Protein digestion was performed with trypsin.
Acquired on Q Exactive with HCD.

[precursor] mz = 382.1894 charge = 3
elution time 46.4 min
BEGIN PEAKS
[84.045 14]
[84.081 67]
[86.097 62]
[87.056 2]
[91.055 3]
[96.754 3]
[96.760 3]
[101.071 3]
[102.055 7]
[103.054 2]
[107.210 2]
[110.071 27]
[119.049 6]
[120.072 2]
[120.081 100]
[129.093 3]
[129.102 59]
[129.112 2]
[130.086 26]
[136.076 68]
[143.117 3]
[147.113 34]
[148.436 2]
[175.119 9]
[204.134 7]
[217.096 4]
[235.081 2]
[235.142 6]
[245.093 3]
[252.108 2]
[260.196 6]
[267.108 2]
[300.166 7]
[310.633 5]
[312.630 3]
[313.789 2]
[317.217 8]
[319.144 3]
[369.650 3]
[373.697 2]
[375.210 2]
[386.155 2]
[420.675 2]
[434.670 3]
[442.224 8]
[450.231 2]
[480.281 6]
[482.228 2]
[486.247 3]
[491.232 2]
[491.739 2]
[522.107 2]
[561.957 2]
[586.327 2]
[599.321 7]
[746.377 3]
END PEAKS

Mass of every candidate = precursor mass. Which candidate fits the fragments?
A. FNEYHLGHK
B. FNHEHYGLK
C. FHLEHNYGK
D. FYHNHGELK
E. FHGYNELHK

The answer is B. Matches (b and y ions) = 2 for A, 7 for B, 2 for C, 2 for D and 1 for E.

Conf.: high
What each peak is:
  84.045 imm E-H2O
  84.081 imm K-NH3
  86.097 imm L/I
  87.056 imm N
  102.055 imm E
  110.071 imm H
  120.081 imm F
  129.102 y1-H2O
  130.086 y1-NH3
  136.076 imm Y
  147.113 y1
  245.093 b2-NH3
  252.108 internal NH
  260.196 y2
  267.108 internal HE
  317.217 y3
  373.697 y6^2
  434.670 b7-NH3^2
  442.224 y7^2
  480.281 y4
  746.377 y6